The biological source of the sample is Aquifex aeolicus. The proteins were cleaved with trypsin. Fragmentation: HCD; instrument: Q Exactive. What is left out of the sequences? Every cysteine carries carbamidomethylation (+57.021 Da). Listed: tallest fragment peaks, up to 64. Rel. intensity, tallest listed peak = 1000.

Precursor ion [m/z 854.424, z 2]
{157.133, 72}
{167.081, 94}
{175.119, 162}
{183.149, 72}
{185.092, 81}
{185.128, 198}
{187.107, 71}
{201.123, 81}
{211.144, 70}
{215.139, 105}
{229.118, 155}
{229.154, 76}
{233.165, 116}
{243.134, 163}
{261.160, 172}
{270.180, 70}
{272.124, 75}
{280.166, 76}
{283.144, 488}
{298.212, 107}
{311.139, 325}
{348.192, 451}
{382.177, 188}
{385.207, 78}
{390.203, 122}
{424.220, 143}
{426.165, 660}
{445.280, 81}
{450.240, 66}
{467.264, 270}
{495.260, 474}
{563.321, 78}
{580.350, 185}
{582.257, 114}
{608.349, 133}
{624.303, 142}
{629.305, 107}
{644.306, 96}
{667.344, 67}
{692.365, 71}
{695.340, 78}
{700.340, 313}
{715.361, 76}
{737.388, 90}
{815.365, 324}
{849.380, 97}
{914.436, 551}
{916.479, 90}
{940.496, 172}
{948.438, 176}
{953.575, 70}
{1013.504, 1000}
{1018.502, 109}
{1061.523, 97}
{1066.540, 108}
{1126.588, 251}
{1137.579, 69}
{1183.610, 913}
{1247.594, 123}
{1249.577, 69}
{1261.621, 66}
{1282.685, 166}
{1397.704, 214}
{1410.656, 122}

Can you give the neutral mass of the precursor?
With 1.00728 as the proton mass, (m/z − 1.00728) × 2 = 1706.833 Da.

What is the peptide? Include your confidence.
FYDVGIVVDASGFYR
Match probability: 99%
Alternatives: none in contention

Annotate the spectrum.
1013.504: y9
1183.610: y11
426.165: b3
914.436: y8
283.144: a2
311.139: b2
815.365: y7
700.340: y6
1126.588: y10
1397.704: y13
1282.685: y12
175.119: y1
582.257: b5
629.305: y5
1061.523: b10-H2O
385.207: internal-DVGI
695.340: b6
272.124: internal-DVG
270.180: internal-VGI
667.344: a6

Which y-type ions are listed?
y1, y5, y6, y7, y8, y9, y10, y11, y12 and y13.

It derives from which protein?
Uncharacterized protein (aq_1630, O67552), residues 77 to 91.

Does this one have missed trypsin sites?
No.